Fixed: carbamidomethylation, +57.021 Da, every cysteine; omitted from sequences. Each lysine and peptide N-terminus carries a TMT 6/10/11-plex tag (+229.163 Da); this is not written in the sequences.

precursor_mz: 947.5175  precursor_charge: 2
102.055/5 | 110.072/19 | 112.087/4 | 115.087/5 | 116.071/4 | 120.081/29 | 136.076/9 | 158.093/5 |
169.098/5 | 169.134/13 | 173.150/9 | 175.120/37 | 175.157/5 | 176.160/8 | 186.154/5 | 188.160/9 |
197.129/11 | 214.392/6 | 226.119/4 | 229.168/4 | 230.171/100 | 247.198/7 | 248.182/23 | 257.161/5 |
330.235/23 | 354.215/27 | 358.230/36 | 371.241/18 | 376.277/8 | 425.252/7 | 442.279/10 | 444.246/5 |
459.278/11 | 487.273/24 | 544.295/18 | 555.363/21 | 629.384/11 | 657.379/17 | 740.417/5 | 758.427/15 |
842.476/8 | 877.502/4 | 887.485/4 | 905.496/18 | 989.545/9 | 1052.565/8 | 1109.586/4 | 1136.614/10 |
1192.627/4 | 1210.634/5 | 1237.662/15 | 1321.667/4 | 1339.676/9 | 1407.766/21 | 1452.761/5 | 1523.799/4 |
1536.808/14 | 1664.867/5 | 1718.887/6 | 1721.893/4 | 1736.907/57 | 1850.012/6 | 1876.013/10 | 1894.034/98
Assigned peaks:
y_1 +R 175.120
y_3 +PV 371.241
y_4 +A 442.279
y_5 +L 555.363
y_8 +GTE 842.476
y_9 +F 989.545
y_10 +F 1136.614
y_11 +T 1237.662
y_13 +GL 1407.766
y_14 +E 1536.808
b_1 +Q 358.230
b_2 +E 487.273
b_3 +G 544.295
b_4 +L 657.379
b_5 +T 758.427
b_6 +F 905.496
b_7 +F 1052.565
b_8 +G 1109.586
b_9 +T 1210.634
b_10 +E 1339.676
b_11 +L 1452.761
b_12 +A 1523.799
y_1-NH3 158.093
y_2-NH3 257.161
y_3-NH3 354.215
y_4-NH3 425.252
b_5-H2O 740.417
b_6-H2O 887.485
b_9-H2O 1192.627
b_10-H2O 1321.667
a_1 330.235
a_2 459.278
a_4 629.384
a_6 877.502
prec 1894.034
AP internal 169.098
PV-CO internal 169.134
PV internal 197.129
imm. E 102.055
imm. R-NH3 112.087
imm. F 120.081
intact tag 230.171
Candidate: QEGLTFFGTELAPVR
Conf.: 0.99
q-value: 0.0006
From protein: Pre-B-cell leukemia transcription factor-interacting protein 1 (PBXIP1, Q96AQ6)
Protein positions: 597-611
Taxon: Homo sapiens
Neutral mass: 1893.020 Da
Stretches of unproven order: P13-V14

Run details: The sample derives from Homo sapiens. Conditions of this sample: strain: iPSC line with NKX2-1 GFP and SFTPC tdTomato reporters; material: iPSC-derived alveolar epithelial type 2 cells; genotype: doxycycline-inducible KRAS G12D in AAVS1; extract: whole proteome; tmt mix: doxycycline vs vehicle. The protein sample was treated with trypsin for digestion. Which instrument? Q Exactive HF-X. The peak lists were processed by MaxQuant, which moves fragments of known charge to their 1+ m/z.